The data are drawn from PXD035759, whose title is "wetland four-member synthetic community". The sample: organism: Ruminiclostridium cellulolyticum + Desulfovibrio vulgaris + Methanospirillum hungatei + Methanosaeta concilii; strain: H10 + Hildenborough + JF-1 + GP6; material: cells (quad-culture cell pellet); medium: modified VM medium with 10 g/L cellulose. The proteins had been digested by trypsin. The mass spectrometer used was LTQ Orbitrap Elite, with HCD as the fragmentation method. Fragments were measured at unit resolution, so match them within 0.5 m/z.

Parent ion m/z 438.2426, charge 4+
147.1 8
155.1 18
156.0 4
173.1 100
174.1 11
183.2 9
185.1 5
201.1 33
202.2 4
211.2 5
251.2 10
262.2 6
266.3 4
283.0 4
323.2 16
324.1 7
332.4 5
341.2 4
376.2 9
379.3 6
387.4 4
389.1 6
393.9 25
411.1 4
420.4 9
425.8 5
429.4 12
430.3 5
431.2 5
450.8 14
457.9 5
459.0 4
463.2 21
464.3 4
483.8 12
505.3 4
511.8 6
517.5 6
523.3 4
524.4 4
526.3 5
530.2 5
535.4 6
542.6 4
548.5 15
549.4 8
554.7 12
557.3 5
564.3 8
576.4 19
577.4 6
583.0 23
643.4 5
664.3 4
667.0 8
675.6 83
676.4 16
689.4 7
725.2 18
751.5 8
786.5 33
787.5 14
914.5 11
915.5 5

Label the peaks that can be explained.
147.1 y_1; 262.2 y_2; 376.2 y_3; 463.2 y_4; 576.4 y_5; 689.4 y_6; 786.5 y_7; 393.9 y_7++; 914.5 y_8; 457.9 y_8++; 583.0 y_10++; 675.6 y_12++; 450.8 y_12+++; 725.2 y_13++; 483.8 y_13+++; 201.1 b_2; 183.2 b_2-H2O; 173.1 a_2; 464.3 y_4 iso1; 577.4 y_5 iso1; 787.5 y_7 iso1; 915.5 y_8 iso1

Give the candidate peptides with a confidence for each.
1. AETVGQHLKPLLSNDK [very strong, 99%]